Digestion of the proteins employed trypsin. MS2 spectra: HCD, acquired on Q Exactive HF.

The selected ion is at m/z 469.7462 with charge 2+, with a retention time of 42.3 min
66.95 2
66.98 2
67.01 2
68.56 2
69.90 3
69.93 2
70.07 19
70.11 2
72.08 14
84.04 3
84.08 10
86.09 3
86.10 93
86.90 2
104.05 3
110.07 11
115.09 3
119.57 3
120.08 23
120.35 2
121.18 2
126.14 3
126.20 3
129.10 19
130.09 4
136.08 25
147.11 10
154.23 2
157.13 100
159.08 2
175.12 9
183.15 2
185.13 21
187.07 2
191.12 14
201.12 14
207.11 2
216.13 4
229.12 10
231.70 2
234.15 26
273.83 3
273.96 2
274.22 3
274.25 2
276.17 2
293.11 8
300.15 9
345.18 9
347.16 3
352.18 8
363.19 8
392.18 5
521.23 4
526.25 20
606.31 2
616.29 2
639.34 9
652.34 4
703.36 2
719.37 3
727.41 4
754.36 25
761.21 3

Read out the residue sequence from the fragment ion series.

The precursor ion at m/z 469.7462 carries charge 2+, so its neutral mass is 937.478 Da.

y-ion ladder, read starting at the C-terminus, from H2O plus a proton (19.018):
y1 147.11: +128.09 = K
y2 234.15: +87.04 = S
y3 363.19: +129.04 = E
y4 526.25: +163.06 = Y
y5 639.34: +113.09 = L/I
y6 754.36: +115.02 = D
The gap from the last y ion to the whole peptide (MH+) is 184.13, which corresponds to tentatively A + L/I, order unknown

b series, N-terminal end first, starting from the mass of a proton (1.007):
b2 185.13: +184.12 = tentatively A + L/I, order unknown
b3 300.15: +115.02 = D

Together the steps give <gap 184.12>DLYESK, with each open stretch written as its mass. Leu and Ile weigh the same, so both are written L.

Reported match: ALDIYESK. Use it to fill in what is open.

Gap 184.12 -> AL (184.121)
Calculated mass 937.476 Da; observed 937.478 Da.

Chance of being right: 0.99
Fragment assignments: a2 at 157.13 | immonium L/I at 86.10 | y2 at 234.15 | y6 at 754.36 | immonium Y at 136.08 | b2 at 185.13 | y4 at 526.25 | y1-H2O at 129.10 | internal LD-CO at 201.12 | internal LD at 229.12 | y1 at 147.11 | immonium K-NH3 at 84.08 | y5 at 639.34 | b3 at 300.15 | y3-H2O at 345.18 | internal YE at 293.11 | y3 at 363.19 | internal DIY at 392.18 | y1-NH3 at 130.09 | y2-H2O at 216.13 | internal DIYE at 521.23 | immonium E-H2O at 84.04